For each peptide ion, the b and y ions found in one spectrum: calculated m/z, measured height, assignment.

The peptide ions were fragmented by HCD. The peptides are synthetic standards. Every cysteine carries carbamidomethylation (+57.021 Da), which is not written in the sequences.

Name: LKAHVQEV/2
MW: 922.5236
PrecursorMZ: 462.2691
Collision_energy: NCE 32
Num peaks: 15
118.086 999 y1
242.186 353 b2
247.129 129 y2
275.179 82 b5²⁺
313.223 82 b3
339.208 400 b6²⁺
375.187 129 y3
405.727 82 y7²⁺
450.282 411 b4
549.351 411 b5
611.315 165 y5
677.409 294 b6
682.352 270 y6
806.452 306 b7
810.447 458 y7

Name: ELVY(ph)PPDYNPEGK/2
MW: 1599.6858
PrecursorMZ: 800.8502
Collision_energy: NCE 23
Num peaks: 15
243.134 140 b2
342.202 90 b3
430.230 90 y4
508.738 160 y9²⁺
544.273 40 y5
585.232 200 b4
630.253 140 y10²⁺
679.787 230 y11²⁺
707.336 20 y6
736.329 20 y12²⁺
919.416 60 y8
1016.468 999 y9
1171.471 20 b9
1259.498 210 y10
1358.566 40 y11

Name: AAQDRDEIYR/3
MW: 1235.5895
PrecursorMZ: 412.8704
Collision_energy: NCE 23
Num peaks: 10
143.081 110 b2
175.119 20 y1
338.182 40 y2
426.222 40 y6²⁺
451.266 30 y3
483.736 220 y7²⁺
547.765 999 y8²⁺
580.309 20 y4
583.283 450 y9²⁺
786.338 10 b7

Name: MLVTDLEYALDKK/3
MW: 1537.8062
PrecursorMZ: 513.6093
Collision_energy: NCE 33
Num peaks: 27
138.108 20 y2²⁺
147.113 220 y1
245.132 999 b2
252.163 20 y4²⁺
275.208 929 y2
287.682 60 y5²⁺
344.200 120 b3
369.213 150 y6²⁺
390.235 330 y3
433.735 30 y7²⁺
445.248 30 b4
490.277 240 y8²⁺
503.319 430 y4
547.790 260 y9²⁺
560.275 150 b5
574.356 629 y5
598.314 869 y10²⁺
647.848 749 y11²⁺
673.359 60 b6
704.390 210 y12²⁺
737.419 879 y6
802.401 50 b7
866.462 519 y7
979.546 270 y8
1094.573 460 y9
1195.620 440 y10
1294.689 20 y11

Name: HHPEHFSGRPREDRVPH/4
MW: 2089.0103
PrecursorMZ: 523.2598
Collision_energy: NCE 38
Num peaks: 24
138.066 22 b2²⁺
156.077 178 y1
253.130 155 y2
275.125 544 b2
319.643 22 b5²⁺
352.198 22 y3
454.738 44 y7²⁺
484.920 100 y12³⁺
501.220 33 b4
503.265 44 y8²⁺
508.299 89 y4
530.606 311 y13³⁺
573.620 100 y14³⁺
605.971 999 y15³⁺
609.826 22 y10²⁺
623.326 44 y5
645.654 44 b16³⁺
651.658 78 y16³⁺
653.342 89 y11²⁺
726.876 133 y12²⁺
752.369 22 y6
795.406 89 y13²⁺
859.927 22 y14²⁺
908.470 33 y7

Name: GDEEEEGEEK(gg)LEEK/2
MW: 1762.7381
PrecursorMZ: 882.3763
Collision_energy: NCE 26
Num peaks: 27
147.113 110 y1
173.056 130 b2
276.155 230 y2
302.098 220 b3
405.198 220 y3
431.141 240 b4
518.282 250 y4
560.183 170 b5
667.310 100 y10²⁺
689.226 170 b6
731.831 130 y11²⁺
746.247 30 b7
760.420 210 y5
796.352 140 y12²⁺
853.866 120 y13²⁺
875.290 90 b8
889.463 290 y6
1004.333 50 b9
1018.505 170 y7
1075.527 999 y8
1204.569 609 y9
1246.471 100 b10
1333.612 330 y10
1359.555 120 b11
1462.654 70 y11
1488.597 70 b12
1617.640 40 b13

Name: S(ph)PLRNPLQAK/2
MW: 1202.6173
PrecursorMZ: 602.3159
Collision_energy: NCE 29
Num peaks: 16
147.113 170 y1
218.150 260 y2
346.208 110 y3
373.173 20 b6²⁺
378.142 10 b3
413.748 40 y7²⁺
470.290 170 y8²⁺
518.817 999 y9²⁺
534.244 20 b4
556.345 70 y5
648.286 50 b5
670.388 50 y6
826.489 50 y7
858.423 70 b7
986.482 90 b8
1057.519 60 b9

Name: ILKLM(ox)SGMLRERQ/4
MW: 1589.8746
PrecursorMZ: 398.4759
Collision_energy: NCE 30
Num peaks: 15
147.076 22 y1
227.175 22 b2
303.178 33 y2
351.206 11 y5²⁺
355.270 76 b3
432.220 22 y3
445.237 22 y7²⁺
455.576 326 y11³⁺
468.354 22 b4
488.753 65 y8²⁺
493.271 174 y12³⁺
562.271 434 y9²⁺
588.321 43 y4
618.813 999 y10²⁺
682.860 98 y11²⁺

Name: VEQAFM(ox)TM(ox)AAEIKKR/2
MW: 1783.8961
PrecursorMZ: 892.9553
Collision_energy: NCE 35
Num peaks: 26
175.119 589 y1
229.118 539 b2
303.214 320 y2
357.177 999 b3
428.214 529 b4
431.309 500 y3
481.776 20 y8²⁺
532.300 70 y9²⁺
544.393 460 y4
575.282 160 b5
605.818 80 y10²⁺
673.436 330 y5
679.352 130 y11²⁺
714.871 140 y12²⁺
722.318 20 b6
744.473 519 y6
778.900 100 y13²⁺
815.510 669 y7
823.365 30 b7
843.421 70 y14²⁺
962.545 270 y8
970.401 20 b8
1063.593 410 y9
1210.628 180 y10
1357.697 120 y11
1556.792 20 y13

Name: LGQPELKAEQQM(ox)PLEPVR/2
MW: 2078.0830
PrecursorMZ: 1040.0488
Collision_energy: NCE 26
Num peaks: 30
175.119 140 y1
299.171 130 b3
371.240 559 y3
500.283 120 y4
525.267 120 b5
638.351 260 b6
710.420 380 y6
721.377 80 y12²⁺
766.446 120 b7
777.919 150 y13²⁺
837.483 160 b8
857.455 130 y7
890.967 999 y15²⁺
954.996 110 y16²⁺
966.525 140 b9
983.507 90 y17²⁺
985.514 90 y8
1094.584 80 b10
1113.572 120 y9
1222.643 90 b11
1242.615 240 y10
1313.652 519 y11
1369.678 140 b12
1441.747 220 y12
1554.831 70 y13
1579.815 40 b14
1683.873 30 y14
1708.857 160 b15
1780.926 90 y15
1904.979 40 b17

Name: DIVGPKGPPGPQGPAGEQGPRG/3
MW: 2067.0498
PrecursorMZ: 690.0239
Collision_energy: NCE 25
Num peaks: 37
229.118 509 b2
328.187 210 b3
329.193 90 y3
382.719 40 b8²⁺
385.208 110 b4
386.215 160 y4
434.717 939 y9²⁺
459.756 80 b10²⁺
463.228 699 y10²⁺
508.282 60 b11²⁺
514.273 110 y5
572.311 170 b12²⁺
575.784 699 y12²⁺
600.822 699 b13²⁺
610.356 30 b6
643.316 90 y6
649.349 50 b14²⁺
652.821 100 y14²⁺
667.377 120 b7
684.867 80 b15²⁺
700.337 400 y7
701.347 150 y15²⁺
729.858 80 y16²⁺
764.430 50 b8
771.374 140 y8
777.899 30 b17²⁺
842.432 300 y18²⁺
868.427 999 y9
870.439 50 b19²⁺
870.942 749 y19²⁺
918.504 619 b10
920.477 490 y20²⁺
925.449 859 y10
1053.507 130 y11
1143.616 260 b12
1200.637 200 b13
1207.581 30 y13

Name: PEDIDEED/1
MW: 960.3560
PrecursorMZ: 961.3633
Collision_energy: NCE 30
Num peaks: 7
227.103 180 b2
263.087 40 y2
342.130 999 b3
455.214 190 b4
570.241 410 b5
699.283 100 b6
828.326 60 b7